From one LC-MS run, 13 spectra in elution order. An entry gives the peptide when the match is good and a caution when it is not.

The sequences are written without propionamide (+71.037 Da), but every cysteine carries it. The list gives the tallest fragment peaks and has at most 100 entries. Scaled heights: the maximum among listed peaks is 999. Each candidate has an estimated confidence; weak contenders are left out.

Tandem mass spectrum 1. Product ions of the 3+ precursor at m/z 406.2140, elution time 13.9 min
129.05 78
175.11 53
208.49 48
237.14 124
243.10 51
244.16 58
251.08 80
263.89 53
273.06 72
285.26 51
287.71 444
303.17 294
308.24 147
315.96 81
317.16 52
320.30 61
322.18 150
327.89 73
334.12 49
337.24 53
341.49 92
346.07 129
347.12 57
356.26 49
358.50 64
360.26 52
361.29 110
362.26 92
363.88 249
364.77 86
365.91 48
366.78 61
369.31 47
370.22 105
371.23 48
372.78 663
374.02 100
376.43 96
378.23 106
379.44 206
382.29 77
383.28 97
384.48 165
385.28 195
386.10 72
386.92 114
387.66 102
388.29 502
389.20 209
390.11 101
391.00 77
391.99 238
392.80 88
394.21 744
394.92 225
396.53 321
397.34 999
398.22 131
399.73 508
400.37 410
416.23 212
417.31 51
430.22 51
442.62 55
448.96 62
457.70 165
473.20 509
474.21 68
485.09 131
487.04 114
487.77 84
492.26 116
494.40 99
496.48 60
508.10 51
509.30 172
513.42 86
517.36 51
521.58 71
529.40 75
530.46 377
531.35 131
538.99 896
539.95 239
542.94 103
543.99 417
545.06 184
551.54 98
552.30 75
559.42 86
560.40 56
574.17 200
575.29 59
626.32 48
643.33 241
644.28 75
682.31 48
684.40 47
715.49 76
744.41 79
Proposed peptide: NDKGEVTGIQR
Match confidence: confident, 99%
Molecular formula: C49H85N17O19
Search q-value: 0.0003
Annotation:
y1 +R 175.11
y2 +Q 303.17
y3 +I 416.23
y4 +G 473.20
y5 +T 574.17
y5++ 287.71
y6++ +V 337.24
y8++ +GE 430.22
y9++ +K 494.40
b6 643.33
b6++ 322.18
b7 +T 744.41
b7++ 372.78
b9++ +GI 457.70
precursor-H2O+++ 400.37
y3 M+1 417.31
y4 M+1 474.21
y5 M+1 575.29
b6 M+1 644.28

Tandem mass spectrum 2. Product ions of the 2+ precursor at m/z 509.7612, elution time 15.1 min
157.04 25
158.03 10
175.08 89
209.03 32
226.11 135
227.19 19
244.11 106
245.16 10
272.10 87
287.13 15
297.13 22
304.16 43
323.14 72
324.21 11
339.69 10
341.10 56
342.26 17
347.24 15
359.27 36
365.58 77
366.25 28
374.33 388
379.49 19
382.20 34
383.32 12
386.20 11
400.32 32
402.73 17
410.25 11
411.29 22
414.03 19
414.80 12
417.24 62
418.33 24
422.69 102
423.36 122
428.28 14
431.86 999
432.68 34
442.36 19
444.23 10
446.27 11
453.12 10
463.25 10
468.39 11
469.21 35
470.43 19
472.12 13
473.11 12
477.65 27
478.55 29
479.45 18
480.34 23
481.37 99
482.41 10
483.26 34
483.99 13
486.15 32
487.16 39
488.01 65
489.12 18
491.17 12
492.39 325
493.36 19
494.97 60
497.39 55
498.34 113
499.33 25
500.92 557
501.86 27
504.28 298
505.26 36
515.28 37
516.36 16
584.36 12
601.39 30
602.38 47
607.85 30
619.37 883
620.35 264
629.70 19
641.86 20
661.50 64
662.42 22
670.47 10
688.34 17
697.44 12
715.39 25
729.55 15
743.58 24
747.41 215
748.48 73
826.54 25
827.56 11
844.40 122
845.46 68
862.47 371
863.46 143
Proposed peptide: GVDKDSLER
Match confidence: confident, 99%
Molecular formula: C41H71N13O17
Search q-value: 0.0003
Annotation:
y1 +R 175.08
y2 +E 304.16
y3 +L 417.24
y4 +S 504.28
y5 +D 619.37
y6 +K 747.41
y6++ 374.33
y7 +D 862.47
y7++ 431.86
y8++ +V 481.37
b3 +GVD 272.10
b5 +KD 515.28
b7 +SL 715.39
b8 +E 844.40
y5-H2O 601.39
b4-H2O 382.20
a3 244.11
b8++ or y7-H2O++ 422.69
precursor-H2O++ 500.92
b4-H2O M+1 383.32
y3 M+1 418.33
y4 M+1 505.26
b5 M+1 516.36
y5 M+1 620.35
y6 M+1 748.48
y7 M+1 863.46

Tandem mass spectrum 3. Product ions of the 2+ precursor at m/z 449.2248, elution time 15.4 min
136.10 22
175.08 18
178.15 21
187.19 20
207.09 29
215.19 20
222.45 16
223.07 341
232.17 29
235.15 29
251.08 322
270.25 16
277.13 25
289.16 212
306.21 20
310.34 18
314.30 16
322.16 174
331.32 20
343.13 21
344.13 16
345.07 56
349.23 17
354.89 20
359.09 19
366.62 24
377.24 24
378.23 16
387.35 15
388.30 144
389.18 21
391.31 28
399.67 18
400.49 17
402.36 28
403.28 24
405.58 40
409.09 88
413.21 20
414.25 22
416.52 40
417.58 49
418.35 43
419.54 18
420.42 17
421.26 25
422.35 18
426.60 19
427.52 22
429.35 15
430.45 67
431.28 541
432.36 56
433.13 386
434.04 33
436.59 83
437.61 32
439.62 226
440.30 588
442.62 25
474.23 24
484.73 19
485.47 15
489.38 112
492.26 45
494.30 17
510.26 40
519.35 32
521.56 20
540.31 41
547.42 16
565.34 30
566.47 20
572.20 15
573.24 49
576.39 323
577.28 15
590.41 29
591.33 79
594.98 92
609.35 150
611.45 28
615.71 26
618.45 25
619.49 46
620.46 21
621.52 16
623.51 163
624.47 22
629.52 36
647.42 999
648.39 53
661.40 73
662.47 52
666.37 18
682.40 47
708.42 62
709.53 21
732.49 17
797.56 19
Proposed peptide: SYASTVGGR
Match confidence: confident, 99%
Molecular formula: C37H60N12O14
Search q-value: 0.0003
Annotation:
y2 +GR 232.17
y3 +G 289.16
y4 +V 388.30
y5 +T 489.38
y6 +S 576.39
y7 +A 647.42
b2 +SY 251.08
b3 +A 322.16
b4 +S 409.09
b5 +T 510.26
b6 +V 609.35
y2-NH3 215.19
b4-H2O 391.31
b5-H2O 492.26
b6-H2O 591.33
a2 223.07
precursor-H2O++ 440.30
immonium Y 136.10
y4 M+1 389.18
y6 M+1 577.28

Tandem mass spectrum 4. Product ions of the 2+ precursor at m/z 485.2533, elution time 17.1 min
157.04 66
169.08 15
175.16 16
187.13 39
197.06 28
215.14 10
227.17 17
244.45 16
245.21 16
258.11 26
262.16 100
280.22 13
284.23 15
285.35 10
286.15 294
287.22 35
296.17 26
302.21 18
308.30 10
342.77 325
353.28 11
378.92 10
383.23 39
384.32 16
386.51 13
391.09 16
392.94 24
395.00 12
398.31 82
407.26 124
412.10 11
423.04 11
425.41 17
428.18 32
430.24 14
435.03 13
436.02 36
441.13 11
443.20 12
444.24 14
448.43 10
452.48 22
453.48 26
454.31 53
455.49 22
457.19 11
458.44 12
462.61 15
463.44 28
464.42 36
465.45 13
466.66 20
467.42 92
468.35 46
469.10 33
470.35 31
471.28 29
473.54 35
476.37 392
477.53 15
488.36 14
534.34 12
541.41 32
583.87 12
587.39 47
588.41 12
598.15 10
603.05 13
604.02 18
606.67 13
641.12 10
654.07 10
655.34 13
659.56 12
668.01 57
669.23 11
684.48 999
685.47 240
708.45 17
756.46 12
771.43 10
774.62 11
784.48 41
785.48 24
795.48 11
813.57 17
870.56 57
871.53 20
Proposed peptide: VGEPVPESR
Match confidence: confident, 99%
Molecular formula: C41H68N12O15
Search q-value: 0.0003
Annotation:
y2 +SR 262.16
y5 +VPE 587.39
y6 +P 684.48
y6++ 342.77
y7++ +E 407.26
y8 +G 870.56
b3 +VGE 286.15
b4 +P 383.23
y4-H2O 470.35
y7-H2O++ 398.31
b5-H2O 464.42
a3 258.11
a5 454.31
precursor-H2O++ 476.37
b5-H2O M+1 465.45
y5 M+1 588.41
y6 M+1 685.47
y8 M+1 871.53

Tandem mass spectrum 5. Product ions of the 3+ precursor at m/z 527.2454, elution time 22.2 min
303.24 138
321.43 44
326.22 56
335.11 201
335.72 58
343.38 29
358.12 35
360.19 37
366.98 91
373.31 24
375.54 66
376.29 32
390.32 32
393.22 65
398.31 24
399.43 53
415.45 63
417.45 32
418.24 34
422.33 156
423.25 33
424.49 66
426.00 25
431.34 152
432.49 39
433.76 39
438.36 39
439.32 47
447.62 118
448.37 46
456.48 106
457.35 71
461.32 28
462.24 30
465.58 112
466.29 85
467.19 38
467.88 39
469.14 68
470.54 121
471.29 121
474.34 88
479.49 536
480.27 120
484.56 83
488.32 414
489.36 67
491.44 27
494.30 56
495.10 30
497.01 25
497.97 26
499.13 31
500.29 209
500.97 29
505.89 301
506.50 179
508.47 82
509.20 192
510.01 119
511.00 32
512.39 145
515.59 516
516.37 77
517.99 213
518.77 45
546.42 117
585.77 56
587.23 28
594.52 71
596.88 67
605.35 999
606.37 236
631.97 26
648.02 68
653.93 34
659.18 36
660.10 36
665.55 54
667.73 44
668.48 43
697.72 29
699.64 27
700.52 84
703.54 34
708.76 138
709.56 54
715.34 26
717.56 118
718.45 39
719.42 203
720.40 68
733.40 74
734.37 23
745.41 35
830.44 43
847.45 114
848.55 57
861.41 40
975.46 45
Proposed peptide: YSHTPM[Oxidation]QNPDFVK
Match confidence: confident, 99%
Molecular formula: C70H102N18O22S
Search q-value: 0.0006
Annotation:
y3 +FVK 393.22
y4 +D 508.47
y5 +P 605.35
y5++ 303.24
y6 +N 719.42
y7 +Q 847.45
y9++ +PM[Oxidation] 546.42
b6 733.40
b7 +Q 861.41
b7++ 431.34
b8 +N 975.46
b8++ 488.32
b12++ 717.56
b7-H2O++ 422.33
b8-H2O++ 479.49
y5 M+1 606.37
y6 M+1 720.40
b6 M+1 734.37
y7 M+1 848.55

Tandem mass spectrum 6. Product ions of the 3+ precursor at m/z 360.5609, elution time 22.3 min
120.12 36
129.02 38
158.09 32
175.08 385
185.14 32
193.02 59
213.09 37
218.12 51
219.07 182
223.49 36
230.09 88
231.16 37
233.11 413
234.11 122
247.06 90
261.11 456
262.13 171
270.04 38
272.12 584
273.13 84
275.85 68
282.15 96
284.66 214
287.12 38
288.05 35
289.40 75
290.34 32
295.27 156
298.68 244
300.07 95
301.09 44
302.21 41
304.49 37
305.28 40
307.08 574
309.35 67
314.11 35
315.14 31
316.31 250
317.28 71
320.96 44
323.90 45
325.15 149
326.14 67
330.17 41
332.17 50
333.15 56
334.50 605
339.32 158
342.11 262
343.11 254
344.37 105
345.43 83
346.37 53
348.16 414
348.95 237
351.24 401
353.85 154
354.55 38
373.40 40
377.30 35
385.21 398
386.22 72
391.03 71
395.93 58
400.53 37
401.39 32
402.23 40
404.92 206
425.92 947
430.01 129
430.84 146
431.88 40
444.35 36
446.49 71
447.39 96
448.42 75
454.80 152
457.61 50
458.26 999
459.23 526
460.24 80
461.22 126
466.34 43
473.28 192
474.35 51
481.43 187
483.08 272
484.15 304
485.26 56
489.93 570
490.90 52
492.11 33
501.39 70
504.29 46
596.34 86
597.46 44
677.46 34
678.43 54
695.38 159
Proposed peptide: TQRPLVIPR
Match confidence: confident, 98%
Molecular formula: C48H86N16O12
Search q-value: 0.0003
Annotation:
y1 +R 175.08
y2 +P 272.12
y3 +I 385.21
y4 +V 484.15
y7++ +RPL 425.92
y8++ +Q 489.93
b2 +TQ 230.09
b5 +RPL 596.34
b5++ 298.68
b6 +V 695.38
b7++ +I 404.92
b2-NH3 213.09
b4-H2O++ 233.11
b6-H2O++ or y6-NH3++ 339.32
b6++ or y6++ 348.16
y4 M+1 485.26

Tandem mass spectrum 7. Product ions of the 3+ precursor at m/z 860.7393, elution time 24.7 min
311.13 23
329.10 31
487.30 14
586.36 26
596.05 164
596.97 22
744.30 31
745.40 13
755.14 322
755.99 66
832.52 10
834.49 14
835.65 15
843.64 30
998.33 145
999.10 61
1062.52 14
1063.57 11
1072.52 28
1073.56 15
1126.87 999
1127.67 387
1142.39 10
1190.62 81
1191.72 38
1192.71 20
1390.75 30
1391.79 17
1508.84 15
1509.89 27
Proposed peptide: unknown

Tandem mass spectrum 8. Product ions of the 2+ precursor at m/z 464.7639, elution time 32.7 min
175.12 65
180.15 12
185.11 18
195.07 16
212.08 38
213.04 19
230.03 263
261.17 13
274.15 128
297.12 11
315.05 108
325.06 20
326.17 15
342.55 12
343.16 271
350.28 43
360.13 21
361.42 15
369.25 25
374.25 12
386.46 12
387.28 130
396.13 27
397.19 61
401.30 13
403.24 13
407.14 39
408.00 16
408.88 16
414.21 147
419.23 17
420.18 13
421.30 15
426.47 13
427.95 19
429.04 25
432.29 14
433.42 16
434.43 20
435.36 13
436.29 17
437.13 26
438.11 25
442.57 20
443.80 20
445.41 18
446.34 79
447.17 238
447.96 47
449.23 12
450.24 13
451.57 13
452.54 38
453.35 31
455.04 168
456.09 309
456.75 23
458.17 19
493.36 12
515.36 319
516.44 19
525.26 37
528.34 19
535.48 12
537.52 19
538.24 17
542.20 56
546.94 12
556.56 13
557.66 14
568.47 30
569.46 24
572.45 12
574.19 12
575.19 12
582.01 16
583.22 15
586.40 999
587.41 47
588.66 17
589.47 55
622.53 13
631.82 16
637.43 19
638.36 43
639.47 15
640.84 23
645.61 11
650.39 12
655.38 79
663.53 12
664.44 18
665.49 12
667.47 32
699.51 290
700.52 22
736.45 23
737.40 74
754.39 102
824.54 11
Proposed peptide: DNIAQIVR
Match confidence: confident, 99%
Molecular formula: C39H69N13O13
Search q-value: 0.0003
Annotation:
y1 +R 175.12
y2 +V 274.15
y3 +I 387.28
y4 +Q 515.36
y5 +A 586.40
y6 +I 699.51
y6++ 350.28
b2 +DN 230.03
b3 +I 343.16
b4 +A 414.21
b5 +Q 542.20
b6 +I 655.38
b7 +V 754.39
y3-H2O 369.25
b2-H2O 212.08
b3-H2O 325.06
b4-H2O 396.13
b4-NH3 397.19
b5-NH3 525.26
b6-NH3 638.36
b7-H2O 736.45
b7-NH3 737.40
a3 315.05
precursor-H2O++ 456.09
y4 M+1 516.44
y5 M+1 587.41
b6-NH3 M+1 639.47
y6 M+1 700.52

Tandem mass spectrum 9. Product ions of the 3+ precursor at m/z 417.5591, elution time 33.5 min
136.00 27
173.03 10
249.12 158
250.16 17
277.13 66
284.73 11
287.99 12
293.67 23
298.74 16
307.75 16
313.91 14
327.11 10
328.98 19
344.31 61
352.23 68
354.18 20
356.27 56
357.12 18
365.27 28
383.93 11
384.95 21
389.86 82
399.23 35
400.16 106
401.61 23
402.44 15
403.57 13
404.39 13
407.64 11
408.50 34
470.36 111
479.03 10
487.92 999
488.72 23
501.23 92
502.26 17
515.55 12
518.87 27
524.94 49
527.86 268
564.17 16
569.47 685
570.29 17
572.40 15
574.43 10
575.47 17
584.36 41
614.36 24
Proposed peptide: IYGDDLGKIEK
Match confidence: confident, 99%
Molecular formula: C56H91N13O19
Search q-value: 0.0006
Annotation:
y6++ 344.31
y9++ +GDD 487.92
y10++ +Y 569.47
b2 +IY 277.13
a2 249.12
immonium Y 136.00

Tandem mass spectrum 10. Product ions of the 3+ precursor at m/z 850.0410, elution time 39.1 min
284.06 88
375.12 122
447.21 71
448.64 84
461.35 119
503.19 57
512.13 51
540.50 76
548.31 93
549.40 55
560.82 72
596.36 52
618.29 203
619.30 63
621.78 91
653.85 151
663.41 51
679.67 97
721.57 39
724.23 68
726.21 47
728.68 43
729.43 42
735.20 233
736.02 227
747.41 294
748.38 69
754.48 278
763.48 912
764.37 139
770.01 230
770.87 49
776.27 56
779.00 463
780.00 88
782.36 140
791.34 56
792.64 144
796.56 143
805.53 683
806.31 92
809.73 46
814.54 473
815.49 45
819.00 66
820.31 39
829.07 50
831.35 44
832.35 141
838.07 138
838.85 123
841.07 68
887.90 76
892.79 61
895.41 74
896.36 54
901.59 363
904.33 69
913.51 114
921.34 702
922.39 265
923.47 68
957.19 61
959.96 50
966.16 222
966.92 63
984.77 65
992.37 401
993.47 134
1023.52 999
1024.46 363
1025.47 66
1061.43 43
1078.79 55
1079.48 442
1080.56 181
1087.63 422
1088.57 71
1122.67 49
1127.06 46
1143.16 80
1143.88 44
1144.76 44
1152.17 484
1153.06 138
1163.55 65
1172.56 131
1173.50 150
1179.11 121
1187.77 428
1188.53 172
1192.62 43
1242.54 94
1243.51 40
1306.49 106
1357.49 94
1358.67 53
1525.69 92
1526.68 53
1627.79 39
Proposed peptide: SAHPM[Oxidation]IEIQPADYSACEDQEAR
Match confidence: confident, 99%
Molecular formula: C105H162N30O40S2
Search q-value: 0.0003
Annotation:
y3 +EAR 375.12
y4 +Q 503.19
y5 +D 618.29
y6 +E 747.41
y7 +C 921.34
y7++ 461.35
y8 +A 992.37
y9 +S 1079.48
y10 +Y 1242.54
y10++ 621.78
y11 +D 1357.49
y11++ 679.67
y13 +PA 1525.69
y13++ 763.48
y19++ 1127.06
b7 782.36
b8 +I 895.41
b10++ +QP 560.82
b11++ +A 596.36
b12 +D 1306.49
b12++ 653.85
b13++ +Y 735.20
b14++ +S 779.00
b15 +A 1627.79
b15++ 814.54
b16++ +C 901.59
b17++ +E 966.16
b19++ +DQ 1087.63
b20++ +E 1152.17
b21++ +A 1187.77
y7-NH3 904.33
y9-H2O 1061.43
b14-H2O++ 770.01
b15-H2O++ 805.53
b20-H2O++ 1143.16
b9 or b18++ 1023.52
y5 M+1 619.30
y6 M+1 748.38
b8 M+1 896.36
y7 M+1 922.39
y8 M+1 993.47
y9 M+1 1080.56
y10 M+1 1243.51
y11 M+1 1358.67
y13 M+1 1526.68

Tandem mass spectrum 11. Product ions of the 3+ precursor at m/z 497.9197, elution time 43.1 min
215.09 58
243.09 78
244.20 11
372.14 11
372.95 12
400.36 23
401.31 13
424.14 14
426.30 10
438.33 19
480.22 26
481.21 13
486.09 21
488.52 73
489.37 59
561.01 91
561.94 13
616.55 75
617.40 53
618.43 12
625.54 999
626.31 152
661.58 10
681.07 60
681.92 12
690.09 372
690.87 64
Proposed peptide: IEESREMESLLR
Match confidence: confident, 99%
Molecular formula: C61H106N18O23S
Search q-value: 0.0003
Annotation:
y4 488.52
y9++ 561.01
y10++ +E 625.54
y11++ +E 690.09
b2 +IE 243.09
y10-H2O++ 616.55
y11-H2O++ 681.07
a2 215.09

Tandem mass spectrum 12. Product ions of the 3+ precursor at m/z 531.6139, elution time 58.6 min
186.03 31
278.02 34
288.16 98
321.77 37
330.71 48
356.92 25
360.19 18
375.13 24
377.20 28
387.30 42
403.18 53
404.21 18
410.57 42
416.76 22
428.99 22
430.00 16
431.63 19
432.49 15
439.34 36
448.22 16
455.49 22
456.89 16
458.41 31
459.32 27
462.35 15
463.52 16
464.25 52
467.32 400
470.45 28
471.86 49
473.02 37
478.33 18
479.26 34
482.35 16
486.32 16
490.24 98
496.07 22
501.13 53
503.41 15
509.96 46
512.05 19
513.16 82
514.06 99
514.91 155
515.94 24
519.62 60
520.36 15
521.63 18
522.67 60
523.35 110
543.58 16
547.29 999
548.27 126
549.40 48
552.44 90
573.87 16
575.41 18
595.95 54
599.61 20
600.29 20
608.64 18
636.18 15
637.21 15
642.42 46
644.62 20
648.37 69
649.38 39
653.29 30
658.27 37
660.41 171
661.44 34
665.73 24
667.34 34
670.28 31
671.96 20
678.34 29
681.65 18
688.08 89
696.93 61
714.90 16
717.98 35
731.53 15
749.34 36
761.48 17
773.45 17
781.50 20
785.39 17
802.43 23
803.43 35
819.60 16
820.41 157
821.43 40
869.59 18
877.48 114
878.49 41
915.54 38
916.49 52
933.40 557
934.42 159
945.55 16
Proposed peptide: M[Oxidation]LQTGLLGDETGTIK
Match confidence: likely, 75%
Annotation:
y6 648.37
y8 +GD 820.41
y9 +L 933.40
y9++ 467.32
y11++ +GL 552.44
b4 490.24
b5 +G 547.29
b6 +L 660.41
y10-H2O++ 514.91
b5 M+1 548.27
y6 M+1 649.38
b6 M+1 661.44
y8 M+1 821.43
y9 M+1 934.42

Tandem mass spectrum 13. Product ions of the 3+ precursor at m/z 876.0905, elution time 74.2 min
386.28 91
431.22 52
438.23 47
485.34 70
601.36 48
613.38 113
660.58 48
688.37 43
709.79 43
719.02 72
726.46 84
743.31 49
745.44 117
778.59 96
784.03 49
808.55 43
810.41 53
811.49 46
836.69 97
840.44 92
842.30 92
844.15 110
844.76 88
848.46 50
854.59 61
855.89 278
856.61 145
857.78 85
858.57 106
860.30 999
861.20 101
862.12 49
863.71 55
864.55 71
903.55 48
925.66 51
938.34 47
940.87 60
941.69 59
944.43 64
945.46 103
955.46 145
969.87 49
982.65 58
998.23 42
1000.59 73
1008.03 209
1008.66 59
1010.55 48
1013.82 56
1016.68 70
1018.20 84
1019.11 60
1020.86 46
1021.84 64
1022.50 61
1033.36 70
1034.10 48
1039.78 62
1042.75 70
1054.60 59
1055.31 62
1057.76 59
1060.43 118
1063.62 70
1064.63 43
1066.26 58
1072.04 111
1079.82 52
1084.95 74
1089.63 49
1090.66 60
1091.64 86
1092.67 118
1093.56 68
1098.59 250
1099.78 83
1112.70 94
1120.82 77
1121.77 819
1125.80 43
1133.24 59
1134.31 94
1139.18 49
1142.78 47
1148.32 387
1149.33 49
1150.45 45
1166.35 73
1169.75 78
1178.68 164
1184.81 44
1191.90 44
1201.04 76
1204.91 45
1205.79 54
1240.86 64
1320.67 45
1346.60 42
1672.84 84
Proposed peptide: DILM[Oxidation]SSATDIDEEVFAQGSGIVNAK
Match confidence: probable, 90%
Molecular formula: C111H180N28O43S
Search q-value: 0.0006
Annotation:
y4 431.22
y6 +GI 601.36
y7 +S 688.37
y8 +G 745.44
y10 +AQ 944.43
y11 +F 1091.64
y13++ +EV 660.58
y19++ 982.65
b10 1063.62
b11 +D 1178.68
b15++ 842.30
b21++ 1098.59
b22++ +V 1148.32
y21-H2O++ 1060.43
y22-H2O++ 1134.31
b10 M+1 1064.63

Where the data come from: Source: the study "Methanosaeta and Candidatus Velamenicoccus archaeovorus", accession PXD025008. Sample details: run type: fraction series; organism: Methanosaeta and Candidatus Velamenicoccus archaeovorus (enrichment culture); material: cells; medium: methanogenic medium with limonene as carbon source; fraction: gel slice 02. Digestion enzyme: trypsin. The mass spectrometer used was LTQ Orbitrap Velos, with CID as the fragmentation method. Expect fragment mass errors of up to 0.5 m/z.